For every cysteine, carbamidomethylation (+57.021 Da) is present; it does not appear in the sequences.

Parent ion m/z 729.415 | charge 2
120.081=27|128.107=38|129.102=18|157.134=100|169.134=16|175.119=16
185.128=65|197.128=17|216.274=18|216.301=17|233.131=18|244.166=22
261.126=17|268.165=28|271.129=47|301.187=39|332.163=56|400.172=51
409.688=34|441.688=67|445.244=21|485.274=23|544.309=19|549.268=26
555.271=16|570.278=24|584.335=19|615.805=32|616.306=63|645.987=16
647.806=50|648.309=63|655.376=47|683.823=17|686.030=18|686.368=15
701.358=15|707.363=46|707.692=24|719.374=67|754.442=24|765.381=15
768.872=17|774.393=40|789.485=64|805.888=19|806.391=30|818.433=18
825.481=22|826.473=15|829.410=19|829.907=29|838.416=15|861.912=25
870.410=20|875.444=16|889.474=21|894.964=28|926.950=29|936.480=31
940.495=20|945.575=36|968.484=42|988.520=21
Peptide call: [Acetyl]-LDELGVPLYAVVK
Est. probability: 0.35
Neutral mass: 1456.815 Da
Assignments:
- y7, 789.485
- y9, 945.575
- b2, 271.129
- b3, 400.172
- b5, 570.278
- y1-H2O, 129.102
- a1, 128.107

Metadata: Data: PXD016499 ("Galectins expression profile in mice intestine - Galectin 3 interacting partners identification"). Biological source: Mus musculus. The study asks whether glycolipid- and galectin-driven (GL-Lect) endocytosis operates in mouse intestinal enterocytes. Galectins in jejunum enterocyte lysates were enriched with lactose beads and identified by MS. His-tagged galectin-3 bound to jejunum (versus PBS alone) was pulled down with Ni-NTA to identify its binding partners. The sample: strain: C57BL/6; material: jejunum enterocytes. The peptides result from digestion with trypsin. Tandem mass spectra were obtained by HCD.